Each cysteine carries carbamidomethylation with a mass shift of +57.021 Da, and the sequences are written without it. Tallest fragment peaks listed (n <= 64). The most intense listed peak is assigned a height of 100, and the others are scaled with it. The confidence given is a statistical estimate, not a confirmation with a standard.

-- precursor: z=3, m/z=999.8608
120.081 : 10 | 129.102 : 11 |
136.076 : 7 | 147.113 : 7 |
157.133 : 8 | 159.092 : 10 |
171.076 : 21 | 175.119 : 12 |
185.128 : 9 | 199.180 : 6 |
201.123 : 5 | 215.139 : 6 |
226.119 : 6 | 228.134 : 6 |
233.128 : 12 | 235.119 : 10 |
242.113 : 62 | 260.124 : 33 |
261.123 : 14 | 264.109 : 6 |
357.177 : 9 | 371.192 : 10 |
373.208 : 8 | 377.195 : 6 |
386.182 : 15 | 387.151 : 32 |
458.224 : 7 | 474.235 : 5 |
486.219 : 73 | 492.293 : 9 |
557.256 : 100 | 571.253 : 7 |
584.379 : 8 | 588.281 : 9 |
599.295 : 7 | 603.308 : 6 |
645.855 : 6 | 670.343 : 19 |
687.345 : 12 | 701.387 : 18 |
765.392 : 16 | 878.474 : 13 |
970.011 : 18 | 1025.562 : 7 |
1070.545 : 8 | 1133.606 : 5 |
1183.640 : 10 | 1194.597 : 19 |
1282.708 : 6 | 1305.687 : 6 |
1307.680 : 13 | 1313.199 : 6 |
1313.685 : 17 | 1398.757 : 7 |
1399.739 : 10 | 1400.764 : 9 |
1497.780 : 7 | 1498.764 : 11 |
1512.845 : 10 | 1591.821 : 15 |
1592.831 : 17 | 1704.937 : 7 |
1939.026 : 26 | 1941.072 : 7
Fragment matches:
120.081 → Imm-F
136.076 → Imm-Y
171.076 → b2-H2O
175.119 → y1
242.113 → b3-H2O
260.124 → b3
373.208 → b4
474.235 → int. PYVN
492.293 → y4
588.281 → int. PYVNN
687.345 → int. PYVNNV
765.392 → y7
878.474 → y8
970.011 → y18++
1133.606 → y21++
1194.597 → y11
1307.680 → y12
1313.199 → y24++
1591.821 → y15
1592.831 → y15 M+1
1704.937 → y16
1939.026 → y18
Candidate sequences:
  TSALPYVNNVPHLGNIIGCVLSADVFAR: 90%
Error: +2.1 ppm
Cleavages seen: 12 of 27
Neutral mass: 2996.561 Da
Residues the ladder does not order: T1-A3, P5-V7, N8-V10, P11-H12, G14-I16, G18-V20, S22-D24, V25-A27

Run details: The origin of the sample is Homo sapiens. These are HCD spectra.